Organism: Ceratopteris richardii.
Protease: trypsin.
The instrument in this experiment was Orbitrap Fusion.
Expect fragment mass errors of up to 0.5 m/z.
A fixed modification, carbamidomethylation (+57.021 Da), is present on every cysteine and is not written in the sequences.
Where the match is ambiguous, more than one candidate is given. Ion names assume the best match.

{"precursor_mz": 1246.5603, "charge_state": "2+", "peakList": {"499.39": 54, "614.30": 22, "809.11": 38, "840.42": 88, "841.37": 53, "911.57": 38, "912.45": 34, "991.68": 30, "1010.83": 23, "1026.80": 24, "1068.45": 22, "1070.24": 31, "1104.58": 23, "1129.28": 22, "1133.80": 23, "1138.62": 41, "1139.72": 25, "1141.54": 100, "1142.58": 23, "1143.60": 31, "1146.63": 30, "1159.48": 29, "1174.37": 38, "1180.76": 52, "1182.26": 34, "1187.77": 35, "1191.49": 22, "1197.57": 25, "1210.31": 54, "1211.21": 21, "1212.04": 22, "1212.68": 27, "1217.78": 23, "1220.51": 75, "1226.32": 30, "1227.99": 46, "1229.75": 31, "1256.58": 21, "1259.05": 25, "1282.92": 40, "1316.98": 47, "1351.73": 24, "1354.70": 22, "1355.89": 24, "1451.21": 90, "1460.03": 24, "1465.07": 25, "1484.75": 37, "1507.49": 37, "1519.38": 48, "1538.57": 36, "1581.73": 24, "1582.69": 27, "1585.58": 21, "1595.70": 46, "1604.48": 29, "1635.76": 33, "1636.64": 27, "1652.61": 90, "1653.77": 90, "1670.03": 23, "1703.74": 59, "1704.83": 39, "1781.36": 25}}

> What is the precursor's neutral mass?
It comes to 2491.106 Da, via (m/z − 1.00728) × 2.

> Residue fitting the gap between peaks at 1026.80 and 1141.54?
Subtraction gives 114.74, which matches the residue mass of aspartate (D) (115.03).

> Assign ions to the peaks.
499.39  y4
614.30  y5 +D
840.42  y7 +PE
911.57  y8 +A
1026.80  y9 +D
1141.54  y10 +D
1354.70  y12 +NV
1703.74  y15 +GYE
991.68  y17++ +FM
1138.62  b9
1351.73  b11 +NV
1581.73  b13 +DD
1652.61  b14 +A
841.37  y7 isotope
1139.72  b9 isotope
1142.58  y10 isotope
1355.89  y12 isotope
1582.69  b13 isotope
1653.77  b14 isotope
1704.83  y15 isotope

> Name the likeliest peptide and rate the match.
FSLYFMGYENVDDAPEDPVQR
Match probability: 99%

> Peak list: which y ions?
y4, y5, y7, y8, y9, y10, y12, y15 and y17.

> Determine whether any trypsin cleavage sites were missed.
None.

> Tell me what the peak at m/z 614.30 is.
The annotation at m/z 614.30 is y5, which stands for the last 5 residues (DPVQR), charge 1+.

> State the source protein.
Lactoylglutathione lyase (KP509_01G022700, A0A8T2VIW8), residues 118 to 138.